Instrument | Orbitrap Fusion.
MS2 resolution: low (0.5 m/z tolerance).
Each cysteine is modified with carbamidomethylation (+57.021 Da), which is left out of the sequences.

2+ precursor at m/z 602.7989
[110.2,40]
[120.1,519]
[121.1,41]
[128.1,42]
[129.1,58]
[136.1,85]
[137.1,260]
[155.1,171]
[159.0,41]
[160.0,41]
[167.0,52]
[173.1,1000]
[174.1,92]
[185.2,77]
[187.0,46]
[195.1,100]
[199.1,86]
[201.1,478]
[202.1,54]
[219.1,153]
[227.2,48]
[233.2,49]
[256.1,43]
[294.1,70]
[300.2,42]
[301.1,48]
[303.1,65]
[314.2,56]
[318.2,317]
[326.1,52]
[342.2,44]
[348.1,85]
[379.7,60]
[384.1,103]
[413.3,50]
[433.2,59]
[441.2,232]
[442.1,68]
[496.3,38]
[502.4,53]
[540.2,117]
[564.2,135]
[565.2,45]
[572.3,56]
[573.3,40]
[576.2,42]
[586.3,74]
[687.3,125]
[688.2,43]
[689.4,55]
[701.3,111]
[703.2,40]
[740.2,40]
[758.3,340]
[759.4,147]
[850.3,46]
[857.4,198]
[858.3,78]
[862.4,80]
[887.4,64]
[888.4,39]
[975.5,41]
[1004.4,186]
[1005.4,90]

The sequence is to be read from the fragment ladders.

The neutral mass calculated from the precursor m/z 602.7989 and charge 2+ is 1203.583 Da.

Starting from water plus a proton (19.018), the y series reads from the C-terminus:
y 155.1: +136.1 = a gap, left open
y 318.2: +163.1 = Y
y 433.2: +115.0 = D
y 564.2: +131.0 = M
y 701.3: +137.1 = H
y 758.3: +57.0 = G
y 857.4: +99.1 = V
y 1004.4: +147.0 = F
Remainder from the last y ion to MH+: 200.2 = a gap that may be A + E, or L/I + S, or T + V (this step gives no order)

b series read N-terminus first; origin at a proton (1.007):
b2 201.1: +200.1 = a gap that may be A + E, or L/I + S, or T + V (this step gives no order)
b3 348.1: +147.0 = F
b 887.4: +539.3 = a gap, left open
(MH+ - H2O) less the final b ion: 299.2 = a gap that may be L/I + W (this step gives no order)

That gives [200.1]FVGHMDY[136.1]; these steps do not settle the rest.

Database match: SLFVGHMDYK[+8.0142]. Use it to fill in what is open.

- SL: calculated 200.116, observed 200.1
- K[+8.0142]: calculated 136.109, observed 136.1
Whole peptide: calculated 1203.584 Da, measured 1203.583.

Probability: 99%
Explained peaks:
120.1  imm. F
136.1  imm. Y
137.1  y(1)-H2O
155.1  y(1)
173.1  a(2)
201.1  b(2)
300.2  y(2)-H2O
301.1  y(2)-NH3
318.2  y(2)
348.1  b(3)
379.7  y(6)++
433.2  y(3)
564.2  y(4)
565.2  y(4) 13C
701.3  y(5)
740.2  y(6)-H2O
758.3  y(6)
759.4  y(6) 13C
857.4  y(7)
858.3  y(7) 13C
887.4  b(8)
888.4  b(8) 13C
1004.4  y(8)
1005.4  y(8) 13C